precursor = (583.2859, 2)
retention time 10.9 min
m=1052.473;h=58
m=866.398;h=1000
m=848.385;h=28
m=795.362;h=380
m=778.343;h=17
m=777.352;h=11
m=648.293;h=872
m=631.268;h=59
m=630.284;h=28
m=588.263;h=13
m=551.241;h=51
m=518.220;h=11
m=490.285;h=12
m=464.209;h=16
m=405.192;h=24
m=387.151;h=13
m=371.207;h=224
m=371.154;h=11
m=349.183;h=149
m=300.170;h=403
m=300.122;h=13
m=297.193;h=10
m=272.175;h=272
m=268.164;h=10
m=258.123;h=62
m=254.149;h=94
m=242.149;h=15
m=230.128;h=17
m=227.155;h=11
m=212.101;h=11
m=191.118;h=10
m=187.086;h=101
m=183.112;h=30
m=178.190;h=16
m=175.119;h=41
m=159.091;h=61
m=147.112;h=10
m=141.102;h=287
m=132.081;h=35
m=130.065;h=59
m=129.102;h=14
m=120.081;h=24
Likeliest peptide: LWAFPSDSSR - high, 99%
PTMs: none; Calculated monoisotopic mass: 1164.5564 Da; Precursor error: +0.7 ppm; Cleavages seen: 8 of 9; Measured neutral mass: 1164.557 Da; Stretches of unproven order: none
Labelled peaks: {"866.398": "y8", "648.293": "y6", "300.170": "b2", "795.362": "y7", "272.175": "a2", "371.207": "b3", "349.183": "y3", "258.123": "WA internal", "159.091": "immonium W", "631.268": "y6-NH3", "1052.473": "y9", "551.241": "y5", "175.119": "y1", "848.385": "y8-H2O", "630.284": "y6-H2O", "405.192": "WAF internal", "120.081": "immonium F", "230.128": "WA-CO internal", "464.209": "y4", "387.151": "PSDS internal", "777.352": "y7-H2O"}

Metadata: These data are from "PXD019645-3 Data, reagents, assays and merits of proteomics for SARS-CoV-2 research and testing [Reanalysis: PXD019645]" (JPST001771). Experimental condition: material: cells. The enzyme used for digestion was trypsin. The instrument used was Orbitrap Fusion Lumos.